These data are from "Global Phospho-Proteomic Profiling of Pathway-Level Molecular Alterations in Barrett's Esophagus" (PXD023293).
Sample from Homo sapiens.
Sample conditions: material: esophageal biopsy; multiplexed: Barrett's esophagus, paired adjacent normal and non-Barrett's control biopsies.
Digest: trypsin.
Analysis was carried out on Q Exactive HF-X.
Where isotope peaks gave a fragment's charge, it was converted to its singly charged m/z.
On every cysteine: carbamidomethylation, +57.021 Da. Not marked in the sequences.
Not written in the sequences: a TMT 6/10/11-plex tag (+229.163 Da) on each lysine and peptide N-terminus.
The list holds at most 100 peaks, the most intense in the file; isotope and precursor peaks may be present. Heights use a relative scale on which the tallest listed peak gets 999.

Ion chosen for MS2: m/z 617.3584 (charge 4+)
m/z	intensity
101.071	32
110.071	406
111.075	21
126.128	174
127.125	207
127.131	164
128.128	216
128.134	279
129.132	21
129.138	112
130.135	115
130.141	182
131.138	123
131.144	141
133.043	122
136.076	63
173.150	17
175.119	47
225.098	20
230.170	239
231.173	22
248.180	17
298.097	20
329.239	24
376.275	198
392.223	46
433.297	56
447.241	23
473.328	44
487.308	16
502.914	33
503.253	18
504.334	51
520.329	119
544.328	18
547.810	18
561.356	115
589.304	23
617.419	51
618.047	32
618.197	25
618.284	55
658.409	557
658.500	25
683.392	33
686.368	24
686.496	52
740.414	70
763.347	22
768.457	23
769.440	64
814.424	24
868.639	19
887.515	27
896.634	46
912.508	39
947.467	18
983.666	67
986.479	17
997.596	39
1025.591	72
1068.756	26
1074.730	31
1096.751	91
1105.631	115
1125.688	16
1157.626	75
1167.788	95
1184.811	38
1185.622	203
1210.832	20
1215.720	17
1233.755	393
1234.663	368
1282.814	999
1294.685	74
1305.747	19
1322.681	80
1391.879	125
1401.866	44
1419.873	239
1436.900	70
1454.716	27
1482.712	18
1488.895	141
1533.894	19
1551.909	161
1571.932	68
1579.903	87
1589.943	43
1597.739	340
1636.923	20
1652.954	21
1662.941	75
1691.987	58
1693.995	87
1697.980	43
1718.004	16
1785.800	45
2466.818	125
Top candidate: VKPISLADHCTQPGQK (prob. 99%)
PTMs: only the fixed ones
Chemical formula: C100[13C]12H187N26[15N]3O30S
Monoisotopic mass: 2465.4033 Da
Precursor error: +0.5 ppm
Intensity explained: 61%
Bond coverage: 13 of 15
Source protein: Kallikrein-8 (KLK8, O60259)
Residues: 136-151
Peak assignments: 101.071: imm(Q), 110.071: imm(H), 111.075: imm(H) iso1, 126.128: reporter, 127.125: reporter, 127.131: reporter, 128.128: reporter, 128.134: reporter, 129.132: reporter, 129.138: reporter, 130.135: reporter, 130.141: reporter, 131.138: reporter, 131.144: reporter, 133.043: imm(C(cam)), 230.170: cleaved tag, 231.173: cleaved tag iso1, 298.097: internal HC, 329.239: b1, 376.275: y1, 487.308: y2-NH3, 504.334: y2, 544.328: y3-NH3, 561.356: y3, 658.409: y4, 658.500: a2, 686.496: b2, 769.440: y5-NH3, 868.639: a4, 887.515: y6, 896.634: b4, 983.666: b5, 1068.756: a6, 1096.751: b6, 1167.788: b7, 1282.814: b8, 1391.879: a9, 1401.866: b9-H2O, 1419.873: b9, 1551.909: a10, 1579.903: b10, 1662.941: b11-H2O